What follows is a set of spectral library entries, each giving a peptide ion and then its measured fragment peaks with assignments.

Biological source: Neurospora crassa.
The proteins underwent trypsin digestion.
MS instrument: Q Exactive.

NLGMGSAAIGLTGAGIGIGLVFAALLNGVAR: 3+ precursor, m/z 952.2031
120.081 108 imm(F)
143.118 123 int. LG-28
171.113 147 int. LG
175.119 235 y1
200.139 221 a2
228.134 436 b2
246.156 164 y2
285.155 314 b3
290.150 71 int. FAA
313.222 72
341.220 71 int. LLN
400.219 73
402.246 266 y4
439.229 118
457.239 99
499.263 90 y5-17
516.289 599 y5
552.318 115
570.333 95
596.248 75
609.339 99
614.258 84 b7-17
627.349 112
629.372 642 y6
685.295 174 b8-17
702.322 134 b8
722.418 73
742.456 454 y7
797.412 116
798.375 163 b9-17
813.493 648 y8
815.392 154
872.429 81 b10
884.530 578 y9
1031.599 999 y10
1130.667 427 y11
1243.748 106 y12
1271.640 130 b15
1300.770 380 y13
1470.883 113 y15
Match probability: 0.99

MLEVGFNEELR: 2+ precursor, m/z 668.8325
101.071 61
102.055 102 imm(E)
104.053 282 imm(M)
110.072 139
120.081 500 imm(F)
129.102 250
130.086 79
136.076 238
143.118 79
147.113 135
158.092 64 y1-17
159.092 75
160.079 101
171.113 70
172.116 272
175.119 308 y1
183.113 87
185.165 111
187.144 81
201.123 176 int. EV-28
213.160 80
215.139 140 int. LE-28
217.137 999 a2
229.117 71 int. EV
234.123 109 int. FN-28
243.133 125 int. LE
244.165 105
245.132 365 b2
262.118 82 int. FN
272.171 413
288.203 175 y2
290.182 101
374.173 207 b3
417.246 65 y3
660.328 136 y5
807.395 108 y6
864.419 587 y7
888.454 78
963.488 340 y8
1092.531 297 y9
Match probability: 0.99

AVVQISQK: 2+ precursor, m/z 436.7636
101.071 102 imm(Q)
104.053 190
110.071 229
117.103 62
120.081 95
129.102 485 y1-18
130.086 149 y1-17
143.118 999 a2
147.113 299 y1
171.113 413 b2
175.119 334
185.165 290
211.108 93
213.160 113
216.098 72 int. SQ
228.134 334 int. VQ
240.134 67
257.161 72 y2-18
258.145 103 y2-17
265.194 305
275.172 96 y2
288.203 112
341.218 69 int. VQI
362.203 366 y3
372.201 74
475.287 350 y4
512.358 135
517.298 85
542.286 80
585.335 95 y5-18
586.320 198 y5-17
603.343 119 y5
618.341 89
641.398 317
646.340 84
655.380 62
702.411 279 y6
740.468 91
743.386 125
747.379 109
Match probability: 0.99

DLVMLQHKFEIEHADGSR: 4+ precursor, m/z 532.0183
101.071 94 imm(Q)
102.055 113 imm(E)
104.053 98 imm(M)
110.072 564 imm(H)
120.081 291 imm(F)
129.102 409
136.076 480
147.113 104
155.118 146
159.092 170
175.119 250 y1
183.113 99
185.165 67
187.071 145 int. AD
201.123 999 a2
203.121 151 int. VM-28
215.066 77
217.137 121
229.118 273 b2
231.117 116 int. VM
249.098 85
266.161 75 int. HK
319.172 340 y3
321.651 119 y6^2+
399.209 66
434.197 127 y4
440.743 93
498.280 75
505.236 244 y5
629.318 161
630.332 109
642.294 184 y6
644.815 68 y11^2+
650.398 80
713.346 82 y12^2+
771.338 91 y7
785.408 178
884.419 66 y8
1013.464 82 y9
1160.532 90 y10
Match probability: 0.99

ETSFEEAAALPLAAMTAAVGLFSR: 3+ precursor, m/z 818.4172
104.053 195 imm(M)
120.081 790 imm(F)
129.102 164
136.076 172
157.134 601 int. AL-28
159.091 315
175.119 308 y1
183.149 537 int. LP-28
184.073 449
185.128 348 int. AL
187.108 228
211.144 468 int. LP
213.087 140 b2-18
228.135 181 int. AVG
245.125 147 y2-17
277.119 149 int. FE
282.181 631 int. ALP
300.155 510
353.219 329 int. AALP
401.177 129
409.217 218 y3
522.306 206 y4
567.294 167
579.325 999 y5
678.392 560 y6
749.430 716 y7
808.458 143
809.458 198
820.466 662 y8
847.340 165 b8-18
865.351 135 b8
918.373 139
921.514 826 y9
936.394 263 b9
1031.453 126
1049.479 293 b10
1052.555 397 y10
1123.592 317 y11
1194.638 235 y12
1404.777 167 y14
Match probability: 0.99